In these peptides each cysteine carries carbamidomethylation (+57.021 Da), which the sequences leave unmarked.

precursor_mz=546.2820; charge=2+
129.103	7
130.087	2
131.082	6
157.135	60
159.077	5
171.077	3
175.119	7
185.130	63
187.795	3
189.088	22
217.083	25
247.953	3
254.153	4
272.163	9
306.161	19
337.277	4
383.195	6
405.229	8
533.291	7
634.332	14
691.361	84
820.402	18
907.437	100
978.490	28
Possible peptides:
1) LASEGTQVMR - confident, 99%
Formula: C44H78N14O16S
Mass error: +4.9 ppm
Share of listed intensity explained: 90%
Protein match: PDCD10 and GCKIII kinases-associated protein 1 (PGCKA1, Q8IY42)
Protein positions: 150-159
Protein's organism: Homo sapiens
Measured neutral mass: 1090.549 Da
Order taken from the database: L1-A2
Fragment matches:
131.082	internal AS-CO
157.135	a_2
159.077	internal AS
175.119	y_1
185.130	b_2
189.088	internal SE-CO
217.083	internal SE
254.153	b_3-H2O
272.163	b_3
306.161	y_2
383.195	b_4-H2O
405.229	y_3
533.291	y_4
634.332	y_5
691.361	y_6
820.402	y_7
907.437	y_8

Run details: Organism(s): Homo sapiens. Fragmentation was carried out by HCD.